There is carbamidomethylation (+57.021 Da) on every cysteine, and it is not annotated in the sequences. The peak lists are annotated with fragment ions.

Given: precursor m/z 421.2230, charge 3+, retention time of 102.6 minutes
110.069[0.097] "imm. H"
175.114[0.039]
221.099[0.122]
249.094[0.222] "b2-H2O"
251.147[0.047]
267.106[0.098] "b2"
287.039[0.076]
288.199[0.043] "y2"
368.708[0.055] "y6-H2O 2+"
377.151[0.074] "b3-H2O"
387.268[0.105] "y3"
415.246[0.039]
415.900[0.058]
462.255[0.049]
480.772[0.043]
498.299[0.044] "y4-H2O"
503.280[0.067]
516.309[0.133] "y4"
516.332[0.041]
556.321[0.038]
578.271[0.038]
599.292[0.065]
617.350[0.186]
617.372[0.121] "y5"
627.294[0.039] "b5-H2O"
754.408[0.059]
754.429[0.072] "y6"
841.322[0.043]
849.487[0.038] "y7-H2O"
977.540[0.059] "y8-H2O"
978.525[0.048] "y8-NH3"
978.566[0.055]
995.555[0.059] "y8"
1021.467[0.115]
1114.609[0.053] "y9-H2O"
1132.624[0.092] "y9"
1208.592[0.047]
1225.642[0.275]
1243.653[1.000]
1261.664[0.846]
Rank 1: EHQIHTEVLR
Posterior probability: 0.99
Other possibilities: none found
Modified residues: none
Chemical formula: C54H88N18O17
Calculated monoisotopic mass: 1260.6575 Da
Matched intensity: 30%
Backbone bonds with an ion: 7 of 9
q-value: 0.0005
Protein match: S-adenosylmethionine:tRNA ribosyltransferase-isomerase (queA, O25702)
Observed mass: 1260.647 Da
Order not shown by the fragments: Q3-I4, L9-R10

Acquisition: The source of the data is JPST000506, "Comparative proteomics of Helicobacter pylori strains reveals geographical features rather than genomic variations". Sample details: organism: Helicobacter pylori. The protein sample was treated with trypsin for digestion.